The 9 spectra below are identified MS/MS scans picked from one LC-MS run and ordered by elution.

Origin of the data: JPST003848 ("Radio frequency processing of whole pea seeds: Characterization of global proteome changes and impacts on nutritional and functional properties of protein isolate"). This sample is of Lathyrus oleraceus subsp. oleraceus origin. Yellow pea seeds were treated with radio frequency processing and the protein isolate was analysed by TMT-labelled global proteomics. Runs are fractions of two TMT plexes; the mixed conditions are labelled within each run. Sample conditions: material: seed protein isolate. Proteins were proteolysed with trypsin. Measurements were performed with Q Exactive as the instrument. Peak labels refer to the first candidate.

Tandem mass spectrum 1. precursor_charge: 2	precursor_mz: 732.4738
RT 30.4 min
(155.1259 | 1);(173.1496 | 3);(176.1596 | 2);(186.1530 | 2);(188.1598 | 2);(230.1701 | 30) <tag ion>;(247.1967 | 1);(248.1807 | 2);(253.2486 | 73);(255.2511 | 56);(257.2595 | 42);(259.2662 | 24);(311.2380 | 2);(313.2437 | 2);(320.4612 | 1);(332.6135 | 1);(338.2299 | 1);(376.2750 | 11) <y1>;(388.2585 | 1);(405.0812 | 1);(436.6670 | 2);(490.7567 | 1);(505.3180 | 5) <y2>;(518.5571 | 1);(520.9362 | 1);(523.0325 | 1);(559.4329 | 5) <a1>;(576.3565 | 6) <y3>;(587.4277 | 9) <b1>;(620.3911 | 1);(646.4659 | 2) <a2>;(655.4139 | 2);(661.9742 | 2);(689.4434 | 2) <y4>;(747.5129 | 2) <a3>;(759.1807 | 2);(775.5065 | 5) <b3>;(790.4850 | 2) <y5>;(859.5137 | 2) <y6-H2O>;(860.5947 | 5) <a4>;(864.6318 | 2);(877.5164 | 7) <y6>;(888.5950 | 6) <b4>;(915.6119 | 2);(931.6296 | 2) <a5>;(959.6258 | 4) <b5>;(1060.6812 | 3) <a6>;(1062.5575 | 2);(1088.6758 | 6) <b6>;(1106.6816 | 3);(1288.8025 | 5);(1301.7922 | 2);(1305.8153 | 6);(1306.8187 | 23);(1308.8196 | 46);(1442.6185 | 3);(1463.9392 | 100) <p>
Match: (tmt)-K(tmt)STIAEK(tmt)
Probability: 90%
PTMs: a TMT 6/10/11-plex tag on the N-terminus, a TMT 6/10/11-plex tag on K1 and a TMT 6/10/11-plex tag on K7
Chemical formula: C57[13C]12H121N12[15N]3O18

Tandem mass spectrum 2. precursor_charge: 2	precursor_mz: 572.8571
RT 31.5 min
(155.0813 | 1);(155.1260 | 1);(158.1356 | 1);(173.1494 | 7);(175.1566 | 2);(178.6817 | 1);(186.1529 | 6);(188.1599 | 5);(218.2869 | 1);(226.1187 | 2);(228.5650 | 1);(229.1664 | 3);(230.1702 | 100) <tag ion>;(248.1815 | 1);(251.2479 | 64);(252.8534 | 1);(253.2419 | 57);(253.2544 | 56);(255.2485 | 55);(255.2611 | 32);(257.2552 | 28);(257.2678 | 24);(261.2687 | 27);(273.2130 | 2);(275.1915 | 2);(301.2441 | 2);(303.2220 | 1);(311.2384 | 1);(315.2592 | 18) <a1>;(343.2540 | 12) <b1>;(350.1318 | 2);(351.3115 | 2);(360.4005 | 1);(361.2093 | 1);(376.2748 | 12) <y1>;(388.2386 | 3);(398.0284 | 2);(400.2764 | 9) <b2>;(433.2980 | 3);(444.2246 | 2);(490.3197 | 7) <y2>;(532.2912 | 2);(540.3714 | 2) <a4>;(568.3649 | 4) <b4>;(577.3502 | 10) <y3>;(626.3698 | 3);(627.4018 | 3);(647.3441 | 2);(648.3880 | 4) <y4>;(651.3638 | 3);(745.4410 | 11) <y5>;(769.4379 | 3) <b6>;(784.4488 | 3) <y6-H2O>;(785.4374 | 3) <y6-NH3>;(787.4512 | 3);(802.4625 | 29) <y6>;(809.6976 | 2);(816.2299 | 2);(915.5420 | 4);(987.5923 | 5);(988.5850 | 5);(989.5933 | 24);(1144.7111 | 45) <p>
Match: (tmt)-IGPASNK(tmt)
Probability: 99%
PTMs: a TMT 6/10/11-plex tag on the N-terminus and a TMT 6/10/11-plex tag on K7
Chemical formula: C45[13C]8H91N11[15N]2O14

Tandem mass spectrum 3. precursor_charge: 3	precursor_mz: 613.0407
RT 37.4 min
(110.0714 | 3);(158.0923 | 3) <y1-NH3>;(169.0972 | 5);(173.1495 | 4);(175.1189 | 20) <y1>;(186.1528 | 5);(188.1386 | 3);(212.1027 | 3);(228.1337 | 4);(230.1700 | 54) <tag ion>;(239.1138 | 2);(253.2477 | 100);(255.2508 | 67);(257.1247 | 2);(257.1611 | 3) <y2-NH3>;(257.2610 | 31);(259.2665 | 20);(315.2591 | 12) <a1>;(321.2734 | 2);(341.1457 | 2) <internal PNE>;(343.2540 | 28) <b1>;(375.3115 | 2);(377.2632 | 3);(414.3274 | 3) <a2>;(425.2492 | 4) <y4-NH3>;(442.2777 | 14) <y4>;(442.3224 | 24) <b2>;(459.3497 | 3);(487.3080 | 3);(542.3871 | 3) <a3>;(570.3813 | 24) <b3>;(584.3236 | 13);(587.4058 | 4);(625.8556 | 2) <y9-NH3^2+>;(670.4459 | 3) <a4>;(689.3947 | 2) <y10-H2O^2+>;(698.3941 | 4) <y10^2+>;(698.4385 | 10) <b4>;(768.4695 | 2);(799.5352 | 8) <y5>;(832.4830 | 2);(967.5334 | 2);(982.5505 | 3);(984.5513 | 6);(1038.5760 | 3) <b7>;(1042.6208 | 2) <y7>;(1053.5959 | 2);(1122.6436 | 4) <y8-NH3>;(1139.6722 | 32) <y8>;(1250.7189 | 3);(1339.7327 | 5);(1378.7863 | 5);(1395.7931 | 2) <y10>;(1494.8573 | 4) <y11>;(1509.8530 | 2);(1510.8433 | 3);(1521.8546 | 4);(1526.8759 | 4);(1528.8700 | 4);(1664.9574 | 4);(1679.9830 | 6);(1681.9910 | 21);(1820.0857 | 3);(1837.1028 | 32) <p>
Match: (tmt)-LVQQPNEK(tmt)PAVR
Probability: 99%
PTMs: a TMT 6/10/11-plex tag on the N-terminus and a TMT 6/10/11-plex tag on K8
Chemical formula: C76[13C]8H143N21[15N]2O22

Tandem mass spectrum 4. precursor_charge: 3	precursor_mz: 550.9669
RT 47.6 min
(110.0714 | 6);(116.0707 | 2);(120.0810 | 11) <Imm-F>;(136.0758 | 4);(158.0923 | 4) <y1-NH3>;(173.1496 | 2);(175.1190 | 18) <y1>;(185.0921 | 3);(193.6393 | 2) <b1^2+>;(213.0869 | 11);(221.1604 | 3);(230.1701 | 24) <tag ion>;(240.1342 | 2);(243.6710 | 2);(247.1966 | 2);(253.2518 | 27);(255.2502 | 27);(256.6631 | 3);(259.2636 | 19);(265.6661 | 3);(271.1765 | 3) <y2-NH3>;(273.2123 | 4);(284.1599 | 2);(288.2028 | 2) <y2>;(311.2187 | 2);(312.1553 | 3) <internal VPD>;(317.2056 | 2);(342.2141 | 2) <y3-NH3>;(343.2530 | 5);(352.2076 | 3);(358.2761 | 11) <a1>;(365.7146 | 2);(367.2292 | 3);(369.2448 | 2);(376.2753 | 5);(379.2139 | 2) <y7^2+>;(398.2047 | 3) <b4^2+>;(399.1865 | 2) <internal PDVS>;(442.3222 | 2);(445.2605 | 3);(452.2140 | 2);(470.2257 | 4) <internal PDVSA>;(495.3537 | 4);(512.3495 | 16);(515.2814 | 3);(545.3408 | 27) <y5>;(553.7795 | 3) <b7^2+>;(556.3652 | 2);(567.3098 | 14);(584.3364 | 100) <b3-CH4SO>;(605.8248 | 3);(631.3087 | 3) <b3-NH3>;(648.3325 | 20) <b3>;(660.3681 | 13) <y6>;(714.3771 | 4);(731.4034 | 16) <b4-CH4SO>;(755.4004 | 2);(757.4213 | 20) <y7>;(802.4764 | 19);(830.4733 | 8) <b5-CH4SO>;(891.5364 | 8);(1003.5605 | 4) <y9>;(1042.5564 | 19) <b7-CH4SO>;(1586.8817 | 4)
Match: (tmt)-RM(ox)DFVPDVSAIR
Probability: 99%
PTMs: a TMT 6/10/11-plex tag on the N-terminus and oxidation on M2
Chemical formula: C69[13C]4H120N19[15N]O21S

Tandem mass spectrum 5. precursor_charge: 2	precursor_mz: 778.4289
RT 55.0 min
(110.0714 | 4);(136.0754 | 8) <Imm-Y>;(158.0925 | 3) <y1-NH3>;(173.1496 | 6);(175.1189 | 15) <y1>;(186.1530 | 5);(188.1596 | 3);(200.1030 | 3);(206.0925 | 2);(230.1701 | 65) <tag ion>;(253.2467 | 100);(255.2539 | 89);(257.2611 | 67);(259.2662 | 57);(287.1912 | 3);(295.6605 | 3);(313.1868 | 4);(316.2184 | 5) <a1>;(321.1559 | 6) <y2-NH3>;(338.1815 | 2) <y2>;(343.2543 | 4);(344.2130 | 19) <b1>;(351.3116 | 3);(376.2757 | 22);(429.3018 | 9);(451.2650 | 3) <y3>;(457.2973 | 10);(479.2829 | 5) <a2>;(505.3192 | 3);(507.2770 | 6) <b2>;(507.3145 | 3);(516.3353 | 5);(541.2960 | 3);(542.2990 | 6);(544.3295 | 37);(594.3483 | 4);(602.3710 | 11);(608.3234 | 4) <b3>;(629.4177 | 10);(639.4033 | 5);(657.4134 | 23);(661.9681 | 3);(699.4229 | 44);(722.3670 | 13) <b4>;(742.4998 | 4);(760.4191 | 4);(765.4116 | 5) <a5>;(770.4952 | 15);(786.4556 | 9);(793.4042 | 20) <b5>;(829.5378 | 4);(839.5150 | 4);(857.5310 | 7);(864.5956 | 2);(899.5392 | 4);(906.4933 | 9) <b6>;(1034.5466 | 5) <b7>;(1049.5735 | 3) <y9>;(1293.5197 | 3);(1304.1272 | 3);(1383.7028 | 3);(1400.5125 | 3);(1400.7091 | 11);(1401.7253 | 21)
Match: (tmt)-NYTNAIQALYR
Probability: 90%
PTMs: a TMT 6/10/11-plex tag on the N-terminus
Chemical formula: C67[13C]4H111N18[15N]O20
Likely co-fragmented peptide: (tmt)-GGLSIISPPEK(tmt) [z=2] - y1 376.28, b3 457.30, y2 505.32, b4 544.33, y3 602.37, b5 657.41, y4 699.42, b6 770.50, y5 786.46, b7 857.53, y6 899.54

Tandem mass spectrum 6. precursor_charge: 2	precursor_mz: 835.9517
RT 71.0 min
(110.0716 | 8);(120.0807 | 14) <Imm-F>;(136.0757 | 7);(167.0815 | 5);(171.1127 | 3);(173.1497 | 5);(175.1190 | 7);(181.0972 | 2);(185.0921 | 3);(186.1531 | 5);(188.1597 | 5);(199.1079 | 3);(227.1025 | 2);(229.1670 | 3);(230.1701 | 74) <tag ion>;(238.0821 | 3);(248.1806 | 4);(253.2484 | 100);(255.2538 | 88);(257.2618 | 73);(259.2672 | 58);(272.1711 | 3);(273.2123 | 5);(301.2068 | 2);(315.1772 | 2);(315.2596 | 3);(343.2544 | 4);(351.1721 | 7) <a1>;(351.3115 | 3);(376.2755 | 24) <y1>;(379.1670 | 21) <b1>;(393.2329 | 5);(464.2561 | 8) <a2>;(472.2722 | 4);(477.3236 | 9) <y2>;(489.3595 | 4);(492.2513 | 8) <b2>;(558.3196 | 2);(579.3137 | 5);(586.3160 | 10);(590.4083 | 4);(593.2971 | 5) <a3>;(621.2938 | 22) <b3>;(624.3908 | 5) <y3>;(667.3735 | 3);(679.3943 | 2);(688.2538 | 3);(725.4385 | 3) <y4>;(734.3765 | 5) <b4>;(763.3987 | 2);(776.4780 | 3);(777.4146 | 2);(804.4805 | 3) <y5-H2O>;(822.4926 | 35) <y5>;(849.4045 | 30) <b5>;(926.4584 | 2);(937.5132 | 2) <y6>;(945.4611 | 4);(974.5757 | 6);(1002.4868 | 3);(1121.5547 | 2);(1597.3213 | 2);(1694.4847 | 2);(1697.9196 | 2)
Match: [+229.1629]-C[+45.9877]IELDPTFTK[+229.1629]
Probability: 90%

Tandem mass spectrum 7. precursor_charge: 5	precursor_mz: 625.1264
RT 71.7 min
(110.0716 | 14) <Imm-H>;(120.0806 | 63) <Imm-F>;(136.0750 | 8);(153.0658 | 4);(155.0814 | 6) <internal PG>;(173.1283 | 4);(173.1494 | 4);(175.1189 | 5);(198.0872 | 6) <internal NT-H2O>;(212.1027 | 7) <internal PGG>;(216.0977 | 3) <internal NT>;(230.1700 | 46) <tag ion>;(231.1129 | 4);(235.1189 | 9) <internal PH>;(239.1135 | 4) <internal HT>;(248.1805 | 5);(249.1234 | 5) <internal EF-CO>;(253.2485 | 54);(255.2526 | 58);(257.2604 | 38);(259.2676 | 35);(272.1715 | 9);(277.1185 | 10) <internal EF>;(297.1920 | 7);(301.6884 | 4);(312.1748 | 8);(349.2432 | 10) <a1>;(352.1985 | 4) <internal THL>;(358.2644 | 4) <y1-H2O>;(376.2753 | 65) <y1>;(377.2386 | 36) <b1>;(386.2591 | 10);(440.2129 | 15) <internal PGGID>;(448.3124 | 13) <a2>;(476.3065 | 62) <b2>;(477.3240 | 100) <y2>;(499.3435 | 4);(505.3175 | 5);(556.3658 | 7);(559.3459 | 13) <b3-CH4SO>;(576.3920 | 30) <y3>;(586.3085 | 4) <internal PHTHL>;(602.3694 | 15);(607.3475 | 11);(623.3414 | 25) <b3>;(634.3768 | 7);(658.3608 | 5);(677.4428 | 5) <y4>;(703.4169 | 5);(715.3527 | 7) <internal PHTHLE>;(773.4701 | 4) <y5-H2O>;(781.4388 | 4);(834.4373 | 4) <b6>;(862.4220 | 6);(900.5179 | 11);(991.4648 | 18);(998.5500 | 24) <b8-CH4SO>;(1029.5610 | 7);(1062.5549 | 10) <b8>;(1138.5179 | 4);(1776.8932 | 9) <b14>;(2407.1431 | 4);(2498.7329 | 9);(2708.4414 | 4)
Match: (tmt)-FVM(ox)PGGIDPHTHLEFEFMNTVTK(tmt)
Probability: 90%
PTMs: a TMT 6/10/11-plex tag on the N-terminus, oxidation on M3 and a TMT 6/10/11-plex tag on K23
Chemical formula: C137[13C]8H219N31[15N]2O39S2

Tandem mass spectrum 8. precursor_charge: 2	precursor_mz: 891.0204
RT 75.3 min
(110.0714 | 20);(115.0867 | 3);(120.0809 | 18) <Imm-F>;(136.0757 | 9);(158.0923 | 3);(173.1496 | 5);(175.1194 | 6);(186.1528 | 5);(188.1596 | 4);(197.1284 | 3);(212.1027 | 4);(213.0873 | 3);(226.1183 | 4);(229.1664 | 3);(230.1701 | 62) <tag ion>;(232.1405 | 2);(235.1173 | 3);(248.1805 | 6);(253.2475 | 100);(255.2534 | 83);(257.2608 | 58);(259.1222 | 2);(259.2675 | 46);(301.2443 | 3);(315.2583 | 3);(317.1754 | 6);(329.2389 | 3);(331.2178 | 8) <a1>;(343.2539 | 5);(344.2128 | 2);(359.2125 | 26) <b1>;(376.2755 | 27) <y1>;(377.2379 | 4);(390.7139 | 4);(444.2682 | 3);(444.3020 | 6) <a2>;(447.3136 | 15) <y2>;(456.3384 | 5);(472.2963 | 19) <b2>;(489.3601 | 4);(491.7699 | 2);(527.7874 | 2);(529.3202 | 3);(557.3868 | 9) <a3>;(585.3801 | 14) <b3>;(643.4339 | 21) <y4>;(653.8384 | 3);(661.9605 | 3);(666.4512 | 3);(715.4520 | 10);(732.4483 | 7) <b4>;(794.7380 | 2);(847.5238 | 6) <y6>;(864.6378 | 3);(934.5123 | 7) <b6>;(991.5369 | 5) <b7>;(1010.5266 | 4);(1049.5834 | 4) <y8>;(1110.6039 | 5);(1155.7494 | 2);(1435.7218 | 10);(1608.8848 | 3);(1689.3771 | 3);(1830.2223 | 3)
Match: (tmt)-ELLFSDGFPVAK(tmt)
Probability: 99%
PTMs: a TMT 6/10/11-plex tag on the N-terminus and a TMT 6/10/11-plex tag on K12
Chemical formula: C79[13C]8H135N15[15N]2O22

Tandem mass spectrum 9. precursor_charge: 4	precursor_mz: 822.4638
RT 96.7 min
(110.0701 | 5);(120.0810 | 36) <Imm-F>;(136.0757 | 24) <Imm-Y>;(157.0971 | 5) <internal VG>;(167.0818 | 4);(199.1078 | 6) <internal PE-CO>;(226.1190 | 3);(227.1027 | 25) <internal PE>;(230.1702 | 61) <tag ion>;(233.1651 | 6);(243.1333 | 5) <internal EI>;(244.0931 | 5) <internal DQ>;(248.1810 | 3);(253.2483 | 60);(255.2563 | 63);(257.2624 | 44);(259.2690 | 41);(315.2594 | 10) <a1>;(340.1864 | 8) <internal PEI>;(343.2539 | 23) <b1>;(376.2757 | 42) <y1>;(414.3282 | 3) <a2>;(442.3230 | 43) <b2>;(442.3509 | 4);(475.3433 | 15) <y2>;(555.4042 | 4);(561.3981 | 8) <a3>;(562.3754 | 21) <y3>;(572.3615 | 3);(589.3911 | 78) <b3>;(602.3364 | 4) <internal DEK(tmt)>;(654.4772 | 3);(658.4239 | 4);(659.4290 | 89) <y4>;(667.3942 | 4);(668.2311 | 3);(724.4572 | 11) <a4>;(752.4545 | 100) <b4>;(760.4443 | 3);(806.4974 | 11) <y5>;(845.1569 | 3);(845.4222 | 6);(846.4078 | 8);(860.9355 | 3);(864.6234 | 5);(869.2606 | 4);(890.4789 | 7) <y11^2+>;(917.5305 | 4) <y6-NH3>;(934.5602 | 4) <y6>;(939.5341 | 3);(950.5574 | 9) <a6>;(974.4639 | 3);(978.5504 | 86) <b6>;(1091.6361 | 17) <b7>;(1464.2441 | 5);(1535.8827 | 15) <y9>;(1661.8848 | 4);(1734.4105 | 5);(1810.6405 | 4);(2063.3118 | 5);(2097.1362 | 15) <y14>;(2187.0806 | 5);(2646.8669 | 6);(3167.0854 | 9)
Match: (tmt)-LVFYPEIVGFIEDEK(tmt)DQFPSVK(tmt)
Probability: 99%
PTMs: a TMT 6/10/11-plex tag on the N-terminus, a TMT 6/10/11-plex tag on K15 and a TMT 6/10/11-plex tag on K22
Chemical formula: C148[13C]12H243N28[15N]3O42